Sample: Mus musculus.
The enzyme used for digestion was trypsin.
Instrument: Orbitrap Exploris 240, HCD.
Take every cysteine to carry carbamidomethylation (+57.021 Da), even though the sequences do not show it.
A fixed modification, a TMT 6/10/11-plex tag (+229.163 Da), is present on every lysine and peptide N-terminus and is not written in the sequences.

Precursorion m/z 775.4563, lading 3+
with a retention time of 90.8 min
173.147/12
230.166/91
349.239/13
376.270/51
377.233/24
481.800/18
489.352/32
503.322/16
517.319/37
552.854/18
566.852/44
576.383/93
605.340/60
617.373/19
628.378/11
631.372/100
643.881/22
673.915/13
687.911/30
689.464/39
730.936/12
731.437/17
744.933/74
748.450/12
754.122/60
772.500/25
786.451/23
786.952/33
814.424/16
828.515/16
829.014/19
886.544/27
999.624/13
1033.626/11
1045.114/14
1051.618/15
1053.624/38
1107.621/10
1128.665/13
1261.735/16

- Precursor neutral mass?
  M = (m/z − 1.00728) × 3 = 2323.347 Da.

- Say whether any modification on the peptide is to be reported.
  Affirmative: oxidation on M10.

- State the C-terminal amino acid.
  It is lysine (K).

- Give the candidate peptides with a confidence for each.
  1. FLDKAVELNM(ox)ISLK [99%]

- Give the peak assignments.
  {"230.17": "tag ion", "349.24": "a1", "376.27": "y1", "377.23": "b1", "481.80": "b4²⁺", "489.35": "y2", "517.32": "b5²⁺", "566.85": "b6²⁺", "576.38": "y3", "605.34": "b3", "631.37": "b7²⁺", "687.91": "b8²⁺", "689.46": "y4", "744.93": "b9²⁺", "754.12": "parent-CH4SO³⁺", "772.50": "y5-CH4SO", "886.54": "y6-CH4SO", "999.62": "y7-CH4SO", "1033.63": "b5", "1128.67": "y8-CH4SO", "1261.74": "b7"}